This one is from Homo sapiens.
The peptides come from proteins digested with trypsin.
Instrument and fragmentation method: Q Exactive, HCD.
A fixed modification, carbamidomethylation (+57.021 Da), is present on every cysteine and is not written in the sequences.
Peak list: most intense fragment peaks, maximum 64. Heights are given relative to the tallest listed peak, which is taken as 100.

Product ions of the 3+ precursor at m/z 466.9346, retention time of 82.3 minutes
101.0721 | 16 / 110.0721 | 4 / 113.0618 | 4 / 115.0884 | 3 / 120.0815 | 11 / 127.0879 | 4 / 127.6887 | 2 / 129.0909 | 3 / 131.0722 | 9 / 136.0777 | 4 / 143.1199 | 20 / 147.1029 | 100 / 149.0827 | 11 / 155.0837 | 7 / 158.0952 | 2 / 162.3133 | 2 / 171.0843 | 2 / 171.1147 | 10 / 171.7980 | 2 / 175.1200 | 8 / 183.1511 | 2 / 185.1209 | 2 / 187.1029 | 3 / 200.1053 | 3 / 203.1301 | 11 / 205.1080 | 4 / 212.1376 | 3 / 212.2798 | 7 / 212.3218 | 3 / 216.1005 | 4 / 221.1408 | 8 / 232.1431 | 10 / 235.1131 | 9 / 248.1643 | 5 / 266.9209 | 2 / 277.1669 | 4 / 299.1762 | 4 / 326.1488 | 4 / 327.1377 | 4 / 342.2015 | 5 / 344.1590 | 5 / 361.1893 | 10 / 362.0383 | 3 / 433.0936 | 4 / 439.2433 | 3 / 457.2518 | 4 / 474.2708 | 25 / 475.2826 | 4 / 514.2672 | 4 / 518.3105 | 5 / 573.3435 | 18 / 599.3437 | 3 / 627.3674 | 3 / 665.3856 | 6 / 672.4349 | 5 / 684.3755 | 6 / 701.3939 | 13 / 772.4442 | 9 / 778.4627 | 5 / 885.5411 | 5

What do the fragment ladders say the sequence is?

The uncharged mass of the precursor at m/z 466.9346 (3+) is 1397.782 Da.

y ladder, starting at 19.018 for water plus a proton, read from the C-terminus:
y1 175.1200: +156.1022 = R
y2 232.1431: +57.0231 = G
y3 361.1893: +129.0462 = E
y4 474.2708: +113.0815 = L/I
y5 573.3435: +99.0727 = V
y6 701.3939: +128.0504 = Q
y7 772.4442: +71.0503 = A
y8 885.5411: +113.0969 = L/I
Difference between MH+ and the last y ion: 513.25 = unidentified residues

Reading from the N-terminal end, the b series starts at a proton (1.007):
b2 171.1147: +170.1074 = a gap that may be A + V, or G + L/I (this step gives no order)
b3 299.1762: +128.0615 = Q
b5 514.2672: +215.0910 = a gap that may be N + T, or Q + S (this step gives no order)

The steps fix <gap 170.1074>Q<gap 215.0910>LAQVLEGR, where a mass stands for residues that they leave open. Leu and Ile weigh the same, so both are written L.

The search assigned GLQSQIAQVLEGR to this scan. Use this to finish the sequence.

170.1074 Da is GL, whose residues add up to 170.106.
215.0910 Da is SQ, whose residues add up to 215.091.
Peptide mass: 1397.763 Da (calculated).

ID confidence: 0.99
Identified fragments: 101.0721 (Imm-Q); 143.1199 (a2); 158.0952 (y1-NH3); 171.1147 (b2); 175.1200 (y1); 232.1431 (y2); 299.1762 (b3); 342.2015 (y6-H2O^2); 344.1590 (y3-NH3); 361.1893 (y3); 457.2518 (y4-NH3); 474.2708 (y4); 514.2672 (b5); 573.3435 (y5); 684.3755 (y6-NH3); 701.3939 (y6); 772.4442 (y7); 885.5411 (y8)